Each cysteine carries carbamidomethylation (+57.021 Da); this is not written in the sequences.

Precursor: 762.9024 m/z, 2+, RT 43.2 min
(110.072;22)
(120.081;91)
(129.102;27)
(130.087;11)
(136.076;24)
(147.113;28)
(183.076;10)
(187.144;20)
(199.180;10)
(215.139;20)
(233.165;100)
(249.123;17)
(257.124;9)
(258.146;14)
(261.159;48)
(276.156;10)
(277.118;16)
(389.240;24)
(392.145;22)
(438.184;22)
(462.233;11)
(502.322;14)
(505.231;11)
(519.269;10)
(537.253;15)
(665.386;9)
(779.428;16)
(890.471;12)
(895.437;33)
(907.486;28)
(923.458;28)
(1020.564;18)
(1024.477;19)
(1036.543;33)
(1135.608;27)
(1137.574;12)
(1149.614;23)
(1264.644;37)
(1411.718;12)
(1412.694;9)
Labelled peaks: y1 (147.11); y2 (276.16); y3 (389.24); y4 (502.32); y5 (665.39); y6 (779.43); y7 (907.49); y8 (1020.56); y9 (1135.61); y10 (1264.64); y11 (1411.72); b2 (261.16); b4 (505.23); y1-18 (129.10); y1-17 (130.09); y2-18 (258.15); y7-17 (890.47); a2 (233.17); internal-FE-28 (249.12); internal-FE (277.12); internal-FED (392.15); imm(F) (120.08); imm(Y) (136.08)
ID: IFEDLQNYILEK
Conf.: confident, 99%
Modified residues: none; Formula: C71H109N15O22; Theoretical neutral mass: 1523.7872 Da; Explained intensity: 67%; Protein: Thioredoxin-related transmembrane protein 4 (TMX4, Q9H1E5); Organism: Homo sapiens; Measured neutral mass: 1523.790 Da; Residues whose order the peaks leave open: none
Probable second peptide in the scan: TLLGSHGQELLIEGTSLVCMK (3+), giving b2 (215.14); y3 (438.18); y4 (537.25); y8 (895.44); b9 (923.46); y9 (1024.48); b10 (1036.54)

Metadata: Species sampled: Homo sapiens. Sample details: run type: fraction series; strain: Hep3B; material: cells; health: hepatocellular carcinoma; method: Q Exactive, data-dependent LC-MS/MS; fraction: fraction 13. Fragmentation was carried out by HCD.